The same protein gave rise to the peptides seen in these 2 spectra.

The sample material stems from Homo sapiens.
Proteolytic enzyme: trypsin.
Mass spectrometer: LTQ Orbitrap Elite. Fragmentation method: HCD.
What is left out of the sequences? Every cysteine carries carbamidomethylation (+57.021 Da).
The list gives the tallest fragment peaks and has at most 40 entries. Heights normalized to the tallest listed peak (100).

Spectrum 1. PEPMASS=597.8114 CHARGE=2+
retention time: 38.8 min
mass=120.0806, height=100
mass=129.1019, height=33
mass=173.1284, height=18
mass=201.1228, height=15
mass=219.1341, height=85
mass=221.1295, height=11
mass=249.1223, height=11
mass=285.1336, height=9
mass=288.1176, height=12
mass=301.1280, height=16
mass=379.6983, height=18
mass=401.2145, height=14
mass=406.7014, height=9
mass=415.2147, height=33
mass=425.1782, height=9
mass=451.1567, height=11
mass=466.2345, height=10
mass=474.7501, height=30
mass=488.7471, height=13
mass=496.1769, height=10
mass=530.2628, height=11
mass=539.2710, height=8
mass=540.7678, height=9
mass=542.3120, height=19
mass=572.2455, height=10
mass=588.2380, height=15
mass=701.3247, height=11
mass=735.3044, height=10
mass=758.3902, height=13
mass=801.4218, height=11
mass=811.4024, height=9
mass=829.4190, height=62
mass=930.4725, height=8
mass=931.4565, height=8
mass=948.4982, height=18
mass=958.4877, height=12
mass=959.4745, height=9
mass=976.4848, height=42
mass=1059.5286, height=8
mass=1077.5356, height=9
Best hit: KLYHSEAFTV - very strong, 98%
Ion assignments: 120.08 = immonium F, 219.13 = y2, 829.42 = b7, 976.48 = b8, 415.21 = b7(2+), 542.31 = b4, 948.50 = a8, 379.70 = b6(2+), 301.13 = int YH, 201.12 = y2-H2O, 488.75 = b8(2+), 758.39 = b6, 288.12 = int SEA, 958.49 = b8-H2O, 530.26 = b9-H2O(2+), 249.12 = int FT, 221.13 = int FT-CO, 801.42 = a7, 406.70 = b7-NH3(2+), 1077.54 = b9, 959.47 = b8-NH3, 811.40 = b7-H2O, 425.18 = int HSEA, 539.27 = b9(2+), 1059.53 = b9-H2O

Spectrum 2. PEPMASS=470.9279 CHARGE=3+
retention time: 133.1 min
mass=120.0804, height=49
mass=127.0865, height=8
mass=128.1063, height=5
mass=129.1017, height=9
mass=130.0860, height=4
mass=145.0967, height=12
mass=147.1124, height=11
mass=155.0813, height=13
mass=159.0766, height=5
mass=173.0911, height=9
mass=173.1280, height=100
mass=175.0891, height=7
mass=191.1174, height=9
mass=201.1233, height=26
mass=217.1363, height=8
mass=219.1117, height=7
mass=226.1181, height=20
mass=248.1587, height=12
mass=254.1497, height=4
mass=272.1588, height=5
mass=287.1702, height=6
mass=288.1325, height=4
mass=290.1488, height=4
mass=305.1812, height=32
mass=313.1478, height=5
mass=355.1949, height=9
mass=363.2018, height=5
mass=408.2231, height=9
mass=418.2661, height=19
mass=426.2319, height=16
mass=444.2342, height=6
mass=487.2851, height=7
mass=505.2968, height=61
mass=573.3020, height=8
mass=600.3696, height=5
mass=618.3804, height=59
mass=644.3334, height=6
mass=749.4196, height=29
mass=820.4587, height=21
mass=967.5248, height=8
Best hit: SIATAFAMLSLGTK - very strong, 99%
Ion assignments: 173.13 = a2, 505.30 = y5, 618.38 = y6, 120.08 = immonium F, 305.18 = y3, 749.42 = y7, 201.12 = b2, 820.46 = y8, 418.27 = y4, 426.23 = b5-H2O, 155.08 = int AT-H2O, 145.10 = int AT-CO, 248.16 = y2, 147.11 = y1, 355.19 = b4-H2O, 191.12 = int AF-CO, 129.10 = y1-H2O, 173.09 = int AT, 967.52 = y9, 573.30 = b6-H2O, 219.11 = int AF, 487.29 = y5-H2O, 644.33 = b7-H2O, 287.17 = y3-H2O, 272.16 = b3, 159.08 = int GT, 600.37 = y6-H2O, 254.15 = b3-H2O, 290.15 = int AFA, 130.09 = y1-NH3

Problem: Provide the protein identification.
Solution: Alpha-1-antitrypsin (SERPINA1, P01009).

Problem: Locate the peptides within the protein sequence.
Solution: SIATAFAMLSLGTK (80-93), KLYHSEAFTV (160-169).

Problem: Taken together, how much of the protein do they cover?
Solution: covered=24; length=418 residues; coverage=6%